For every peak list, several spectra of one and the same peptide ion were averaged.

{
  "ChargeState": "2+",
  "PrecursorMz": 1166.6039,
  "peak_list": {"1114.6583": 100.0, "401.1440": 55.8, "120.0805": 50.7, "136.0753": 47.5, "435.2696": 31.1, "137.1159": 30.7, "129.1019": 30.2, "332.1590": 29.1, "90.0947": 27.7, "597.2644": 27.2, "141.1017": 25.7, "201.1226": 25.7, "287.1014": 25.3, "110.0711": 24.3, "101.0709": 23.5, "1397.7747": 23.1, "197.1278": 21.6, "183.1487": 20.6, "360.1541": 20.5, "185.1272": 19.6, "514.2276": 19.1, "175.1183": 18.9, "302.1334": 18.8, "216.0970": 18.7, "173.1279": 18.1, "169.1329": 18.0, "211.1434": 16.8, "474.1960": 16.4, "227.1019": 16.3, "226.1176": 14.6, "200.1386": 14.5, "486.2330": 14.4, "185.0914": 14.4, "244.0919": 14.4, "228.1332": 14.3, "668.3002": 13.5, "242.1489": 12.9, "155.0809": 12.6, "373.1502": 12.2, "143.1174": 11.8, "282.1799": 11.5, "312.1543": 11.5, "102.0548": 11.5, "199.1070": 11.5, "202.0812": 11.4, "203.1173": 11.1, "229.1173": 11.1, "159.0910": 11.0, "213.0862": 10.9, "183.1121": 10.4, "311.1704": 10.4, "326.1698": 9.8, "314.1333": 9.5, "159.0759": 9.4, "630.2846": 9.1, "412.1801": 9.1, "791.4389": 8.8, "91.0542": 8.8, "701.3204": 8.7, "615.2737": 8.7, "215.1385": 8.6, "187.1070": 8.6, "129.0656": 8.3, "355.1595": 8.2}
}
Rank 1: MFENIT(+57.02)AAPADPILGLADLFR
Estimated confidence: probable
Theoretical neutral mass: 2331.1933 Da; Share of listed intensity explained: 20%; Backbone bonds with an ion: 5 of 20; Protein: Aspartate aminotransferase (aspC, P00509); Protein positions: 1-21; Organism: Escherichia coli
Ions assigned: E immonium 102.0548, F immonium 120.0805, y_1 175.1183, y_3 435.2696, y_7 791.4389, y_10 1114.6583, y_13 1397.7747

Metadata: Sample from Escherichia coli. The spectra were recorded with HCD fragmentation.